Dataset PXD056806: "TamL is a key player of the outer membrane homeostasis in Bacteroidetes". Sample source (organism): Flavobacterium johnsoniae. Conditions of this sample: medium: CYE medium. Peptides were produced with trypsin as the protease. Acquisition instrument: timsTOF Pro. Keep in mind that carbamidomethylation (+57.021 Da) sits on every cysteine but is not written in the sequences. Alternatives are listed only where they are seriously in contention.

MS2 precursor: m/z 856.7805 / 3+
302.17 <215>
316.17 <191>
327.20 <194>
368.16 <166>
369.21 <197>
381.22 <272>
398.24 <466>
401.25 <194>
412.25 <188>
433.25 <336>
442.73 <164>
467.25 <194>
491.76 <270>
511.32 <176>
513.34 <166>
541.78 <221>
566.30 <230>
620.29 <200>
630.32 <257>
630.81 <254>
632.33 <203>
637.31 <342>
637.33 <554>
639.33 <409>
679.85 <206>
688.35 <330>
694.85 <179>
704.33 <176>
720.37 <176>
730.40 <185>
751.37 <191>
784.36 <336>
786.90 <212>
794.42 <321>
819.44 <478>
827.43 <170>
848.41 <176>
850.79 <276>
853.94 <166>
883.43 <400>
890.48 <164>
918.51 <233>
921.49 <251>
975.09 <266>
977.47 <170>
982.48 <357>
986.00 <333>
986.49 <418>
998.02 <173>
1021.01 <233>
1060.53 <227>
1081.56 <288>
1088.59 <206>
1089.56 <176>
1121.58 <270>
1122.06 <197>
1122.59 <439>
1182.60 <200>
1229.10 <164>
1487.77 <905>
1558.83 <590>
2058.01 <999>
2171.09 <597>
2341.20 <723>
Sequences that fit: {"INVALSESTSKLDEVVVM(+15.99)GFASQK": 0.99}
Modifications: oxidation on M18 | Chemical formula: C111H186N28O39S | Calculated mass: 2567.3153 Da | Mass error: +1.7 ppm | Explained intensity: 52% | Bond coverage: 13 of 23 | Taxon: Flavobacterium johnsoniae | Measured neutral mass: 2567.320 Da
Assignments:
433.25 → y4
637.33 → y6
784.36 → y7
883.43 → y8
982.48 → y9
491.76 → y9^2+
1081.56 → y10
827.43 → y15^2+
986.00 → y18^2+
2058.01 → y19
2171.09 → y20
1121.58 → y21^2+
2341.20 → y22
327.20 → b3
398.24 → b4
511.32 → b5
679.85 → b13^2+
1487.77 → b14
819.44 → y8-CH4SO
918.51 → y9-CH4SO
977.47 → y18-NH3^2+
1021.01 → y19-NH3^2+
381.22 → b4-NH3
986.49 → b19-NH3^2+
850.79 → prec-H2O^3+